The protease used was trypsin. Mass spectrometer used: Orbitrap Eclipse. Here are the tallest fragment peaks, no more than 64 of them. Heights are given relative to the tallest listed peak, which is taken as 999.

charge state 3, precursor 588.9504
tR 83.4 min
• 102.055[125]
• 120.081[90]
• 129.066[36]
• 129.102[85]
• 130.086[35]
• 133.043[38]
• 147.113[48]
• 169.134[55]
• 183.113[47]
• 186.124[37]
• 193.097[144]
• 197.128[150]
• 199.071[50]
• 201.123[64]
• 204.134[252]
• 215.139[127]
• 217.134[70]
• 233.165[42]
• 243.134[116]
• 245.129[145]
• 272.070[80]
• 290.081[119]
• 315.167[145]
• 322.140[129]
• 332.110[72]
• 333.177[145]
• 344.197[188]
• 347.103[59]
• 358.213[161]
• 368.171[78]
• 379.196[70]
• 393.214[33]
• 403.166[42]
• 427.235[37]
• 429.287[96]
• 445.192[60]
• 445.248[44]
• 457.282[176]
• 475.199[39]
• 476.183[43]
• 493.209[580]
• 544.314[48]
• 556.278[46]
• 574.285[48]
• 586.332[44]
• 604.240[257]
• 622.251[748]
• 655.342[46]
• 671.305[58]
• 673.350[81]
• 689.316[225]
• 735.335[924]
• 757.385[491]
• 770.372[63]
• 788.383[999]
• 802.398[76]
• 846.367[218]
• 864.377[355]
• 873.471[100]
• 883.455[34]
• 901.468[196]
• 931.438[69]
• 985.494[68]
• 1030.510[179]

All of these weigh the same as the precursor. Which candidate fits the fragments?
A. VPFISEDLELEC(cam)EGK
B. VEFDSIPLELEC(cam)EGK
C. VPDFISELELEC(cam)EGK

The answer is A. Series b and y, matched ions: 16 for A, 11 for B and 12 for C.

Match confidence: very strong
Peak annotations: 102.055 [imm(E)]; 120.081 [imm(F)]; 129.102 [y1-H2O]; 130.086 [y1-NH3]; 133.043 [imm(C(cam))]; 147.113 [y1]; 169.134 [a2]; 183.113 [int IS-H2O]; 186.124 [y2-H2O]; 197.128 [b2]; 201.123 [int IS]; 204.134 [y2]; 215.139 [int LE-CO]; 217.134 [int PF-CO]; 243.134 [int LE]; 245.129 [int PF]; 272.070 [int EC(cam)-H2O]; 290.081 [int EC(cam)]; 315.167 [y3-H2O]; 332.110 [int SED]; 333.177 [y3]; 344.197 [b3]; 347.103 [int C(cam)EG]; 358.213 [int PFI]; 368.171 [y6(2+)]; 403.166 [int LEC(cam)]; 429.287 [a4]; 445.192 [int ISED]; 445.248 [int PFIS]; 457.282 [b4]; 475.199 [y4-H2O]; 476.183 [y4-NH3]; 493.209 [y4]; 544.314 [b5]; 574.285 [int PFISE]; 604.240 [y5-H2O]; 622.251 [y5]; 655.342 [b6-H2O]; 673.350 [b6]; 689.316 [int PFISED]; 735.335 [y6]; 770.372 [b7-H2O]; 788.383 [b7]; 846.367 [y7-H2O]; 864.377 [y7]; 873.471 [a8]; 883.455 [b8-H2O]; 901.468 [b8]; 1030.510 [b9]